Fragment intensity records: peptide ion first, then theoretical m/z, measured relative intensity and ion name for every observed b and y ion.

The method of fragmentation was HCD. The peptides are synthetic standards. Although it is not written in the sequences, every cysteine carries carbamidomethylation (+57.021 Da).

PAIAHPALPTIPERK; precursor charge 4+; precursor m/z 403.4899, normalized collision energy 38
(147.113, 5) "y1"|(169.097, 28) "b2"|(245.642, 4) "b5(2+)"|(265.158, 25) "y4(2+)"|(282.181, 15) "b3"
(294.169, 11) "b6(2+)"|(303.214, 13) "y2"|(329.687, 68) "b7(2+)"|(353.218, 10) "b4"|(372.224, 12) "y6(2+)"
(386.229, 38) "b8(2+)"|(420.751, 2) "y7(2+)"|(432.257, 15) "y3"|(490.277, 42) "b5"|(529.309, 100) "y4"
(587.330, 4) "b6"|(642.393, 4) "y5"|(658.367, 14) "b7"|(771.451, 25) "b8"|(840.494, 3) "y7"

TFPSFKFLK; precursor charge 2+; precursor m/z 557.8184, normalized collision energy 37
(147.113, 55) "y1"|(249.123, 33) "b2"|(260.197, 22) "y2"|(341.718, 3) "y5(2+)"|(385.234, 4) "y6(2+)"
(407.265, 49) "y3"|(433.760, 97) "y7(2+)"|(507.295, 3) "y8(2+)"|(535.360, 25) "y4"|(682.429, 39) "y5"
(769.461, 92) "y6"|(866.513, 100) "y7"|(968.524, 5) "b8"

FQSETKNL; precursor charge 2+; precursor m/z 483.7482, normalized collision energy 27
(132.102, 8) "y1"|(246.145, 6) "y2"|(276.134, 63) "b2"|(363.166, 5) "b3"|(374.240, 12) "y3"
(410.214, 4) "y7(2+)"|(475.287, 17) "y4"|(492.209, 2) "b4"|(593.257, 2) "b5"|(604.330, 8) "y5"
(691.362, 100) "y6"|(721.352, 4) "b6"|(819.421, 6) "y7"|(835.394, 4) "b7"

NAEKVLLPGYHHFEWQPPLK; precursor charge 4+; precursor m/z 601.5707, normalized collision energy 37
(147.113, 18) "y1"|(186.087, 14) "b2"|(227.655, 1) "y4(2+)"|(260.197, 7) "y2"|(315.130, 13) "b3"
(328.192, 2) "b6(2+)"|(357.250, 21) "y3"|(443.225, 9) "b4"|(454.302, 100) "y4"|(542.293, 27) "b5"
(543.303, 8) "b10(2+)"|(545.940, 8) "y13(3+)"|(545.947, 8) "b14(3+)"|(582.361, 3) "y5"|(591.309, 7) "y9(2+)"
(621.330, 2) "y15(3+)"|(655.377, 34) "b6"|(659.838, 7) "y10(2+)"|(741.370, 2) "y11(2+)"|(768.440, 10) "y6"
(768.461, 10) "b7"|(769.881, 8) "y12(2+)"|(818.407, 27) "y13(2+)"|(818.418, 27) "b14(2+)"|(874.949, 2) "y14(2+)"
(897.483, 5) "y7"|(1044.551, 8) "y8"|(1181.610, 9) "y9"

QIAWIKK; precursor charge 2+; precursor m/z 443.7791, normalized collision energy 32
(147.113, 74) "y1"|(242.150, 8) "b2"|(275.208, 82) "y2"|(287.689, 7) "y4(2+)"|(313.187, 7) "b3"
(323.208, 26) "y5(2+)"|(370.726, 6) "b6(2+)"|(379.750, 2) "y6(2+)"|(388.292, 57) "y3"|(499.266, 2) "b4"
(574.371, 48) "y4"|(645.408, 100) "y5"|(740.445, 9) "b6"|(758.492, 8) "y6"

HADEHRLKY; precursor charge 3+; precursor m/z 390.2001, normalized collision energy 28
(182.081, 68) "y1"|(209.103, 40) "b2"|(324.130, 46) "b3"|(358.714, 29) "y5(2+)"|(373.670, 34) "b6(2+)"
(423.235, 22) "y6(2+)"|(453.173, 30) "b4"|(480.749, 32) "y7(2+)"|(494.260, 100) "b8(2+)"|(516.267, 66) "y8(2+)"

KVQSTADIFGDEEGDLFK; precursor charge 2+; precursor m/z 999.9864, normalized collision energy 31
(147.113, 75) "y1"|(294.181, 75) "y2"|(356.229, 34) "b3"|(407.265, 48) "y3"|(579.314, 67) "y5"
(615.346, 19) "b6"|(708.356, 34) "y6"|(730.373, 59) "b7"|(837.399, 36) "y7"|(843.457, 41) "b8"
(1009.447, 100) "y9"|(1156.516, 78) "y10"|(1162.574, 23) "b11"|(1269.600, 50) "y11"|(1384.627, 57) "y12"
(1455.664, 53) "y13"|(1556.712, 41) "y14"|(1592.708, 21) "b15"|(1643.744, 37) "y15"

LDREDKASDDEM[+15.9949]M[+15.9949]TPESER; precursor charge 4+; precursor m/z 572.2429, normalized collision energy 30
(175.119, 6) "y1"|(229.118, 2) "b2"|(304.162, 2) "y2"|(309.148, 19) "y5(2+)"|(379.196, 2) "b6(2+)"
(391.194, 9) "y3"|(414.714, 7) "b7(2+)"|(425.521, 2) "b11(3+)"|(458.230, 2) "b8(2+)"|(474.533, 13) "b12(3+)"
(514.262, 2) "b4"|(515.744, 3) "b9(2+)"|(520.236, 9) "y4"|(523.545, 3) "b13(3+)"|(557.228, 10) "b14(3+)"
(573.257, 85) "b10(2+)"|(617.289, 100) "y5"|(629.289, 8) "b5"|(637.778, 20) "b11(2+)"|(711.296, 23) "b12(2+)"
(718.337, 7) "y6"|(757.384, 4) "b6"|(784.814, 8) "b13(2+)"|(835.338, 2) "b14(2+)"

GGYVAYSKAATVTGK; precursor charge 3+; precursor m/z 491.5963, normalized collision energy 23
(115.050, 4) "b2"|(147.113, 1) "y1"|(202.629, 1) "y4(2+)"|(204.134, 1) "y2"|(253.153, 1) "y5(2+)"
(278.114, 24) "b3"|(288.671, 1) "y6(2+)"|(305.182, 2) "y3"|(324.190, 1) "y7(2+)"|(377.182, 8) "b4"
(388.237, 2) "y8(2+)"|(404.250, 2) "y4"|(413.708, 1) "b8(2+)"|(431.753, 6) "y9(2+)"|(448.219, 4) "b5"
(449.227, 2) "b9(2+)"|(484.745, 1) "b10(2+)"|(505.298, 5) "y5"|(513.285, 26) "y10(2+)"|(535.269, 1) "b11(2+)"
(548.803, 100) "y11(2+)"|(576.335, 4) "y6"|(598.338, 68) "y12(2+)"|(611.282, 1) "b6"|(647.372, 5) "y7"
(679.869, 16) "y13(2+)"|(698.314, 1) "b7"|(708.380, 1) "y14(2+)"|(775.467, 1) "y8"|(826.409, 1) "b8"
(862.499, 1) "y9"|(897.446, 1) "b9"|(968.484, 1) "b10"|(1025.563, 1) "y10"|(1096.600, 1) "y11"

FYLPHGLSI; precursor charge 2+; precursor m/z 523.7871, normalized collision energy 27
(110.071, 2) "Imm-H"|(132.102, 14) "y1"|(219.134, 20) "y2"|(311.139, 70) "b2"|(358.182, 3) "b6(2+)"
(368.721, 5) "y7(2+)"|(424.223, 5) "b3"|(450.253, 2) "y8(2+)"|(526.298, 30) "y5"|(623.351, 81) "y6"
(658.335, 2) "b5"|(715.356, 3) "b6"|(736.435, 100) "y7"|(828.440, 13) "b7"|(899.499, 30) "y8"
(915.472, 10) "b8"

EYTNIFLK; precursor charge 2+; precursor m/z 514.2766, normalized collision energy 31
(147.113, 72) "y1"|(260.197, 58) "y2"|(293.113, 7) "b2"|(368.224, 5) "y6(2+)"|(407.265, 88) "y3"
(520.349, 49) "y4"|(634.392, 60) "y5"|(735.440, 100) "y6"|(898.503, 7) "y7"

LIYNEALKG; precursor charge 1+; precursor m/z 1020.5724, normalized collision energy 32
(204.134, 77) "y2"|(227.175, 100) "b2"|(317.218, 37) "y3"|(388.255, 50) "y4"|(390.239, 30) "b3"
(504.282, 39) "b4"|(517.298, 30) "y5"|(631.341, 49) "y6"|(633.324, 99) "b5"|(704.361, 97) "b6"
(794.404, 55) "y7"|(817.445, 19) "b7"

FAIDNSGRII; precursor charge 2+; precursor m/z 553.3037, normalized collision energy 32
(132.102, 13) "y1"|(219.113, 55) "b2"|(458.309, 10) "y4"|(545.341, 16) "y5"|(659.383, 59) "y6"
(774.410, 100) "y7"|(887.495, 50) "y8"|(958.532, 17) "y9"

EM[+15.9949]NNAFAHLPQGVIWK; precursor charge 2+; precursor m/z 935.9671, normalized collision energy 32
(147.113, 25) "y1"|(277.085, 9) "b2"|(333.192, 88) "y2"|(446.276, 29) "y3"|(576.208, 14) "b5"
(602.366, 19) "y5"|(635.288, 7) "b11(2+)"|(663.798, 8) "b12(2+)"|(713.333, 9) "b13(2+)"|(797.928, 8) "y14(2+)"
(827.477, 100) "y7"|(931.373, 22) "b8"|(940.561, 28) "y8"|(1044.457, 33) "b9"|(1077.620, 31) "y9"
(1148.657, 24) "y10"|(1295.726, 23) "y11"|(1326.590, 8) "b12"|(1366.763, 8) "y12"|(1425.658, 12) "b13"